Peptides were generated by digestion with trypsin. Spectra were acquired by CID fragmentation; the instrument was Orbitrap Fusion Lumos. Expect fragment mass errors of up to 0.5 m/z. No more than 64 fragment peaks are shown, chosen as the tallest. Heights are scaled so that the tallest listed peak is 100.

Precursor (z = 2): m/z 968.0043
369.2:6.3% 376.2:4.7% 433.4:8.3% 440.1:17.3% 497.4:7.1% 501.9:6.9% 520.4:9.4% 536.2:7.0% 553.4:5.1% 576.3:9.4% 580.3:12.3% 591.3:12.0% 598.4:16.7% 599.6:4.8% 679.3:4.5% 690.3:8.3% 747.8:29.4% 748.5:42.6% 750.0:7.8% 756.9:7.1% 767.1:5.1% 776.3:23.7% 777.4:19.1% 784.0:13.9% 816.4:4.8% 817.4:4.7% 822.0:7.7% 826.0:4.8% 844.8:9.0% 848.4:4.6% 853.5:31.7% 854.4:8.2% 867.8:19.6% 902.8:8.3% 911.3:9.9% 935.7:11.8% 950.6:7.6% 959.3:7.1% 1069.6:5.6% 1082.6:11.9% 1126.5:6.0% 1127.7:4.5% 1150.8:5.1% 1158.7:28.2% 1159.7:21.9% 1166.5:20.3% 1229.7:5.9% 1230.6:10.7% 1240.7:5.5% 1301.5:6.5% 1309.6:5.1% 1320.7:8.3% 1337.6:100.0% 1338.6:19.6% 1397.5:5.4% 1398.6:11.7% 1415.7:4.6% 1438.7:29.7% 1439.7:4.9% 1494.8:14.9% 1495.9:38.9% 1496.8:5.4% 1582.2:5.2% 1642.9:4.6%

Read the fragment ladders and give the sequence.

Precursor record: m/z 968.0043 | charge 2+ | neutral mass 1933.994 Da.

Reading the y ions from the C-terminus, with water plus a proton (19.018) as the start:
y1 376.2: +357.2 = K(+229.16)
y2 433.4: +57.2 = G
y3 520.4: +87.0 = S
y4 591.3: +70.9 = A
y5 690.3: +99.0 = V
y6 853.5: +163.2 = Y
y8 1069.6: +216.1 = maybe C + L/I, or D + T, or E + S; order not shown
y9 1126.5: +56.9 = G
y10 1240.7: +114.2 = N
y11 1337.6: +96.9 = P
y12 1438.7: +101.1 = T
Last y -> MH+ (whole peptide): 496.3 = an unassigned stretch

Stepping through the b ions from the N-terminus, beginning from a proton (1.007):
b(n) 369.2: +368.2 = an unassigned stretch
b(n) 497.4: +128.2 = Q
b(n) 598.4: +101.0 = T
b(n) 1082.6: +484.2 = an unassigned stretch
b(n) 1415.7: +333.1 = maybe F + W, or M(+15.99) + W; order not shown
How far from the last b ion to MH+ minus water? 501.3 = an unassigned stretch

Combined: [368.2]QTPNG[216.1]YVASGK[TMT6plex]. These steps give only the mass of each gap.

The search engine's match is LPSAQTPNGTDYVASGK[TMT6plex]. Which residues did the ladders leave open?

368.2 = LPSA (calculated 368.206)
216.1 = TD (calculated 216.075)
The whole peptide comes to 1933.995 Da, against 1933.994 measured.

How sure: almost certain
Annotated peaks: 369.2 -> b4+, 376.2 -> y1+, 433.4 -> y2+, 497.4 -> b5+, 520.4 -> y3+, 580.3 -> b6-H2O+, 591.3 -> y4+, 598.4 -> b6+, 599.6 -> b6+ iso1, 690.3 -> y5+, 784.0 -> y13++, 848.4 -> b9-H2O+, 853.5 -> y6+, 854.4 -> y6+ iso1, 911.3 -> y16++, 1069.6 -> y8+, 1082.6 -> b11+, 1126.5 -> y9+, 1127.7 -> y9+ iso1, 1240.7 -> y10+, 1320.7 -> y11-NH3+, 1337.6 -> y11+, 1338.6 -> y11+ iso1, 1397.5 -> b14-H2O+, 1398.6 -> b14-NH3+, 1415.7 -> b14+, 1438.7 -> y12+, 1439.7 -> y12+ iso1